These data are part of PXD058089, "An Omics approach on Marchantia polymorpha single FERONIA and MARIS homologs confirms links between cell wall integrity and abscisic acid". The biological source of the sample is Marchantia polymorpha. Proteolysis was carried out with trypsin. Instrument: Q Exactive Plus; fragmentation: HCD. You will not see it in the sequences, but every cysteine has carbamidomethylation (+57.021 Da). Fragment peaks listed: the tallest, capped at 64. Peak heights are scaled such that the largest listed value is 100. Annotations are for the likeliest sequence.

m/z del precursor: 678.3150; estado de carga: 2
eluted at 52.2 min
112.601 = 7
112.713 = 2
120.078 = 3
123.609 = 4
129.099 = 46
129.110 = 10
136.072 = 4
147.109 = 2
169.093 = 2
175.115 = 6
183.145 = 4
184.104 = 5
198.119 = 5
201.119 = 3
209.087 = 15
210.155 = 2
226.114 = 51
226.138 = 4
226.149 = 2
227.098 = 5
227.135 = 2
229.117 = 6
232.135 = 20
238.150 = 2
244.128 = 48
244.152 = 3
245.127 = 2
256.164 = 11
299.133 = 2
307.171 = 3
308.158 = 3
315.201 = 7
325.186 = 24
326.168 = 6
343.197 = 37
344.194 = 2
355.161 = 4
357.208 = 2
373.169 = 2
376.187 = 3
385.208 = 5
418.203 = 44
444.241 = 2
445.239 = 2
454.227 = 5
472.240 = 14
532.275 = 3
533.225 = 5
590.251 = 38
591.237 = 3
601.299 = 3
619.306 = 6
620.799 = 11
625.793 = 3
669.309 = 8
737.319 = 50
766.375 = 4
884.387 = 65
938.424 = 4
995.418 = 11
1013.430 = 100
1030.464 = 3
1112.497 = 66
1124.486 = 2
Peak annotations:
m/z 418.203: y4
m/z 533.225: y5 +D
m/z 590.251: y6 +G
m/z 737.319: y7 +F
m/z 884.387: y8 +F
m/z 1013.430: y9 +E
m/z 1112.497: y10 +V
m/z 620.799: y11++ +K
m/z 244.128: b2 +DK
m/z 343.197: b3 +V
m/z 472.240: b4 +E
m/z 619.306: b5 +F
m/z 766.375: b6 +F
m/z 938.424: b8 +GD
m/z 1124.486: b10 +GE
m/z 995.418: y9-H2O
m/z 325.186: b3-H2O
m/z 326.168: b3-NH3
m/z 454.227: b4-H2O
m/z 601.299: b5-H2O
m/z 315.201: a3
m/z 444.241: a4
m/z 669.309: parent-H2O++
m/z 229.117: internal VE
m/z 376.187: internal VEF
Sequence: DKVEFFGDGEGR (99%)
Mods: none
Elemental formula: C59H86N16O21
Precursor error: +0.1 ppm
Share of listed intensity explained: 69%
Backbone bonds with an ion: 9 of 11
Source protein: NmrA-like domain-containing protein (AXG93_1487s1260, A0A176WN54)
Location: 175-186
Species: Marchantia polymorpha
Residues whose order the peaks leave open: G9-E10, G11-R12